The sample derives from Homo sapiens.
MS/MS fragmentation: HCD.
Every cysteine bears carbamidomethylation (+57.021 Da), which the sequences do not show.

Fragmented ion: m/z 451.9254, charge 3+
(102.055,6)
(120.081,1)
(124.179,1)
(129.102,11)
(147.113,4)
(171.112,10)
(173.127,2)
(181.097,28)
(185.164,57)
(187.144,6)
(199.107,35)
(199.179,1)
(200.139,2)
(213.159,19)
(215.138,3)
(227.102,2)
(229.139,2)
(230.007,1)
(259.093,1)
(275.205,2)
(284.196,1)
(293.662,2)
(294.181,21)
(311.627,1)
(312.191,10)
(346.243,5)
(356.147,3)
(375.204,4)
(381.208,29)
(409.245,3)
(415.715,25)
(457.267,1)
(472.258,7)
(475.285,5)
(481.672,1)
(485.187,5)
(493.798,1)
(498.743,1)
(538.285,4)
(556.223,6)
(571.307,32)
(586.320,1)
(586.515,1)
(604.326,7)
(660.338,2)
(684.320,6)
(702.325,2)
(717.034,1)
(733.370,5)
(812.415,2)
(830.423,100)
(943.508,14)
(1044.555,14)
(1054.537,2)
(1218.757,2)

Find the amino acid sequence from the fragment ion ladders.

The uncharged mass of the precursor at m/z 451.9254 (3+) is 1352.754 Da.

y series, C-terminal end first, starting from the mass of water plus a proton (19.018):
y1 147.113: +128.095 = K
y2 275.205: +128.092 = K
y3 346.243: +71.038 = A
y4 475.285: +129.042 = E
y5 604.326: +129.041 = E
y6 733.370: +129.044 = E
y7 830.423: +97.053 = P
y8 943.508: +113.085 = L/I
y9 1044.555: +101.047 = T
Last y ion to whole peptide (MH+): 309.21 = unidentified residues

The steps fix {309.21}TLPEEEAKK, where a mass stands for residues that they leave open. I and L are not distinguished.

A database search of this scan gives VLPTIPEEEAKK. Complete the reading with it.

The gap of 309.21 is VLP, calculated 309.205.
The peptide's calculated mass is 1352.755 Da.

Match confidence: near certain, 99%
Annotated peaks: 102.055 = E immonium, 129.102 = y1-H2O, 147.113 = y1, 171.112 = internal PT-CO, 181.097 = internal PT-H2O, 185.164 = a2, 187.144 = internal TI-CO, 199.107 = internal PT, 200.139 = internal AK, 213.159 = b2, 215.138 = internal TI, 227.102 = internal PE, 229.139 = y4-H2O++, 259.093 = internal EE, 275.205 = y2, 293.662 = y5-H2O++, 294.181 = internal LPT-H2O, 312.191 = internal LPT, 346.243 = y3, 381.208 = y10+++, 409.245 = internal PTIP, 415.715 = y7++, 472.258 = y8++, 475.285 = y4, 485.187 = internal PEEE, 538.285 = internal PTIPE, 556.223 = internal PEEEA, 571.307 = y10++, 586.320 = y5-H2O, 604.326 = y5, 684.320 = internal PEEEAK, 733.370 = y6, 812.415 = y7-H2O, 830.423 = y7, 943.508 = y8, 1044.555 = y9